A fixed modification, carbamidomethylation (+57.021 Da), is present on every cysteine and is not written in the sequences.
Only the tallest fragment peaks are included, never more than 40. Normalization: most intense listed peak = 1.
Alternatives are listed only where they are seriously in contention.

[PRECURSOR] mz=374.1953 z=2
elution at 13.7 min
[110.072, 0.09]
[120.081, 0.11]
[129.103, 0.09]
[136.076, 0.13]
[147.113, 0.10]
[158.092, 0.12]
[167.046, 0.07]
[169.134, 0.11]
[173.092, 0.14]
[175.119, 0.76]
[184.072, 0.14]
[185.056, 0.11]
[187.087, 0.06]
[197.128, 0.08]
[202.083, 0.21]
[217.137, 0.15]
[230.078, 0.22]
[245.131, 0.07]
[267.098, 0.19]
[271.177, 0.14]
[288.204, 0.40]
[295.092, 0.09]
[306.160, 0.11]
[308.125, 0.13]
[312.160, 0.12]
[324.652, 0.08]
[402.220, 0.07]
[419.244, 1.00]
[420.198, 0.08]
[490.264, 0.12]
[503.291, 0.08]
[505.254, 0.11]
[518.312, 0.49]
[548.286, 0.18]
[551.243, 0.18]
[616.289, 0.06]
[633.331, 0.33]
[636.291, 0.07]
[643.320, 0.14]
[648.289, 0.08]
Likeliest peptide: [Acetyl]-MAASGLR
Confidence: 0.95
Calculated monoisotopic mass: 746.3745 Da
Error: +2.1 ppm
Bond coverage: 3 of 6
Protein: NADH dehydrogenase [ubiquinone] 1 alpha subcomplex subunit 6 (NDUFA6, Q02366)
Location: 1-7
Protein's organism: Bos taurus
Measured neutral mass: 746.376 Da
Assignments:
[110.072, 0.09] unassigned
[120.081, 0.11] unassigned
[129.103, 0.09] unassigned
[136.076, 0.13] unassigned
[147.113, 0.10] unassigned
[158.092, 0.12] y1-17
[167.046, 0.07] unassigned
[169.134, 0.11] unassigned
[173.092, 0.14] unassigned
[175.119, 0.76] y1
[184.072, 0.14] unassigned
[185.056, 0.11] unassigned
[187.087, 0.06] unassigned
[197.128, 0.08] unassigned
[202.083, 0.21] unassigned
[217.137, 0.15] unassigned
[230.078, 0.22] unassigned
[245.131, 0.07] unassigned
[267.098, 0.19] unassigned
[271.177, 0.14] y2-17
[288.204, 0.40] y2
[295.092, 0.09] unassigned
[306.160, 0.11] unassigned
[308.125, 0.13] unassigned
[312.160, 0.12] unassigned
[324.652, 0.08] unassigned
[402.220, 0.07] unassigned
[419.244, 1.00] unassigned
[420.198, 0.08] unassigned
[490.264, 0.12] unassigned
[503.291, 0.08] y5
[505.254, 0.11] unassigned
[518.312, 0.49] unassigned
[548.286, 0.18] unassigned
[551.243, 0.18] unassigned
[616.289, 0.06] unassigned
[633.331, 0.33] unassigned
[636.291, 0.07] unassigned
[643.320, 0.14] unassigned
[648.289, 0.08] unassigned

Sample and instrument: Origin (species): Bos taurus. Experimental condition: strain: Holstein; material: rumen epithelium. Peptides were generated by digestion with trypsin. Mass spectrometer: Q Exactive HF. Fragmentation method: HCD.